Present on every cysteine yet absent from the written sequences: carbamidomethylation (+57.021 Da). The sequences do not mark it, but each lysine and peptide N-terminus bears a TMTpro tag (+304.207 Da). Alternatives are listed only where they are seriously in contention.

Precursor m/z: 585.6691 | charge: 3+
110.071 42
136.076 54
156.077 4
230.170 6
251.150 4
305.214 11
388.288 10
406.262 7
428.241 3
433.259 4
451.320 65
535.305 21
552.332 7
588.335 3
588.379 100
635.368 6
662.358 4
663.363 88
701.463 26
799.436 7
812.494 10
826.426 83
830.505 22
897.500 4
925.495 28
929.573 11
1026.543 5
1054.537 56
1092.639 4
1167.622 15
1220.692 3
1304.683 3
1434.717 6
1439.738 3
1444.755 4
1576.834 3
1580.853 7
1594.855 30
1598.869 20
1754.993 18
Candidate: TEQYVELHK
Match confidence: 0.99
Monoisotopic mass: 1753.9860 Da | Precursor mass error: -0.3 ppm | Backbone bonds with an ion: 8 of 8 | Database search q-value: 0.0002 | Protein's organism: Rattus norvegicus
Identified fragments:
m/z 588.379: y2
m/z 663.363: b3
m/z 826.426: b4
m/z 451.320: y1
m/z 1054.537: b6
m/z 136.076: imm(Y)
m/z 110.071: imm(H)
m/z 925.495: b5
m/z 701.463: y3
m/z 830.505: y4
m/z 535.305: b2
m/z 1754.993: prec
m/z 1167.622: b7
m/z 305.214: cleaved tag
m/z 929.573: y5
m/z 812.494: y4-H2O
m/z 406.262: b1
m/z 635.368: a3
m/z 1026.543: a6
m/z 1092.639: y6
m/z 897.500: a5
m/z 251.150: internal LH
m/z 1220.692: y7
m/z 1304.683: b8

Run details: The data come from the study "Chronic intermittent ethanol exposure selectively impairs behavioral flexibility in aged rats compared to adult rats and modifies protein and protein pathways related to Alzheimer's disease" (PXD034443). The material is from Rattus norvegicus. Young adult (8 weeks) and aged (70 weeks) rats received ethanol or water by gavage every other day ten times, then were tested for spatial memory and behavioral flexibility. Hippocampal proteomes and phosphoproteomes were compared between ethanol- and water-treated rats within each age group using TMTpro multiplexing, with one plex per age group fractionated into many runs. The protease used was trypsin. Instrument | Q Exactive HF.